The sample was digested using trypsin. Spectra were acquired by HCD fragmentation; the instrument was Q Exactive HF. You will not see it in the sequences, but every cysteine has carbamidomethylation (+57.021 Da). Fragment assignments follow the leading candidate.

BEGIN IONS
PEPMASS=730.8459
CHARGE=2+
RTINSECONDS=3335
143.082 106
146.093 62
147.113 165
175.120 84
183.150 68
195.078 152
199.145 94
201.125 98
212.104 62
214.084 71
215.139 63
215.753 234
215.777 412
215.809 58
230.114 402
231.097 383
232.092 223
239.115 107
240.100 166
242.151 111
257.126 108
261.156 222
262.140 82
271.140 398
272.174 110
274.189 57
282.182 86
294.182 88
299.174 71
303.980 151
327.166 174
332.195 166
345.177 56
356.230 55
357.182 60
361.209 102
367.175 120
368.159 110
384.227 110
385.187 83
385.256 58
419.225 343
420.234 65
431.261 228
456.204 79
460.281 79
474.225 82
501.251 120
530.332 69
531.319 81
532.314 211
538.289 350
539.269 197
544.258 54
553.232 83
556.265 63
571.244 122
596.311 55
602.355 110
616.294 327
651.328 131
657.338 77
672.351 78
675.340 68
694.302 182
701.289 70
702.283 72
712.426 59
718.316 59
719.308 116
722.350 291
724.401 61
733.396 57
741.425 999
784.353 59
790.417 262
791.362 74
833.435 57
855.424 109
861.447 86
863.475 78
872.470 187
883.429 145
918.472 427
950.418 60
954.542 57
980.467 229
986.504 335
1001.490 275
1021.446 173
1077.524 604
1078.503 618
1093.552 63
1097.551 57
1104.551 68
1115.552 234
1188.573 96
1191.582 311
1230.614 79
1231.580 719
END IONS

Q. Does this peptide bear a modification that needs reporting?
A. Nope.

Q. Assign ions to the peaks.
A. {"y2 +PD": 231.097, "y5 +PPL": 538.289, "y6 +H": 675.340, "y8 +CD": 950.418, "y9 +A": 1021.446, "y11 +PL": 1231.580, "y11²⁺": 616.294, "b2 +TQ": 230.114, "b3 +P": 327.166, "b11": 1230.614, "y6-H2O": 657.338, "b2-H2O": 212.104, "a3": 299.174}

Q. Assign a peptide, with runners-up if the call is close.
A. TQPLACDHPPLPD
Confidence: 99%

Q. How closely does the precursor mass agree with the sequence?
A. The error is +0.5 ppm, given a calculated m/z of 730.8456.